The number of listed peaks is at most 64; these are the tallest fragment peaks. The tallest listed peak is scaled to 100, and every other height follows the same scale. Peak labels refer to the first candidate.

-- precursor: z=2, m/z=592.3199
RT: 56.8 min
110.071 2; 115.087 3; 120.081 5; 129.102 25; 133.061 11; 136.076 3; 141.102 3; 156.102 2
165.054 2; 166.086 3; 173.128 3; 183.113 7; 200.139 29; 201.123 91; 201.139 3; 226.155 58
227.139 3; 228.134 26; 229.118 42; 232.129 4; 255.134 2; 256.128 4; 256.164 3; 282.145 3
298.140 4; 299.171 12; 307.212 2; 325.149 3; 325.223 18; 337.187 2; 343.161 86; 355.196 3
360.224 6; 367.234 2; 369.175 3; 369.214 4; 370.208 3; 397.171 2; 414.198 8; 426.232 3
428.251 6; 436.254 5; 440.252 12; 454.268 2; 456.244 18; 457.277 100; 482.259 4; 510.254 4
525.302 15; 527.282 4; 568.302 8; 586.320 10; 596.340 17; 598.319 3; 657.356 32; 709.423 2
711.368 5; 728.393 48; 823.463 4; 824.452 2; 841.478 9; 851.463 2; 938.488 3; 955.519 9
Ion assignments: 133.061 is y1, 232.129 is y2, 360.224 is y3, 457.277 is y4, 586.320 is y5, 657.356 is y6, 728.393 is y7, 841.478 is y8, 955.519 is y9, 229.118 is b2, 343.161 is b3, 456.244 is b4, 527.282 is b5, 598.319 is b6, 440.252 is y4-NH3, 711.368 is y7-NH3, 823.463 is y8-H2O, 824.452 is y8-NH3, 938.488 is y9-NH3, 325.149 is b3-H2O, 510.254 is b5-NH3, 201.123 is a2, 428.251 is a4, 200.139 is internal IN-CO, 226.155 is internal PK, 228.134 is internal IN, 256.164 is internal LAA, 298.140 is internal AEP, 299.171 is internal NLA, 325.223 is internal PKV, 337.187 is internal EPK-H2O, 355.196 is internal EPK, 369.175 is internal AAEP, 370.208 is internal NLAA, 426.232 is internal AEPK, 454.268 is internal EPKV
Proposed peptides:
#1 DINLAAEPKVN, very high, 99%
PTMs: none
Chemical formula: C51H86N14O18
Monoisotopic mass: 1182.6245 Da
Mass error: +0.7 ppm
Share of listed intensity explained: 82%
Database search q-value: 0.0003

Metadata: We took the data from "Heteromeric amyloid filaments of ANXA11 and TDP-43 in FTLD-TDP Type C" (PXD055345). This one is from Homo sapiens. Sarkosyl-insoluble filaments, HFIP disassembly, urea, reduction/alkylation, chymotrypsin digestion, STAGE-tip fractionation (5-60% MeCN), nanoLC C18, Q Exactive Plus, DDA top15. The digestion used chymotrypsin. Acquisition: HCD on Q Exactive Plus.